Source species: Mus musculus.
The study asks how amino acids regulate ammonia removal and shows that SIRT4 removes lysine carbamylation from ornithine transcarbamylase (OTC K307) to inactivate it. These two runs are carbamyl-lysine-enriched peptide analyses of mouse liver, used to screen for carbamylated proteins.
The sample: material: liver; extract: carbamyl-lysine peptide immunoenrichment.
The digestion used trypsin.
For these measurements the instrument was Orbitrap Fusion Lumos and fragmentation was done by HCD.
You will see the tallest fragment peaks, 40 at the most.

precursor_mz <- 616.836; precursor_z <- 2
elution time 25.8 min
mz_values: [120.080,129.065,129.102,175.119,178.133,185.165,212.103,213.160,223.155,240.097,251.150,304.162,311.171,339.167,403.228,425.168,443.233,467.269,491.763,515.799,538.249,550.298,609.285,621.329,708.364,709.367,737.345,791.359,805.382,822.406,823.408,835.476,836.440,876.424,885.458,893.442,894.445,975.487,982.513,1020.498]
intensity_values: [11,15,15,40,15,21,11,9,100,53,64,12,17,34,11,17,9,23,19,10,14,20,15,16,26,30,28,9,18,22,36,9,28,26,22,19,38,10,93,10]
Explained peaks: 885.458 y8 | 443.233 y8^2 | 982.513 y9 +P | 491.763 y9^2 | 251.150 b2 +HL | 129.102 y1-18 | 223.155 a2 | 538.249 internal-PPDDL | 609.285 internal-PPDDLA
ID: HLPPDDLAQVK (0.60)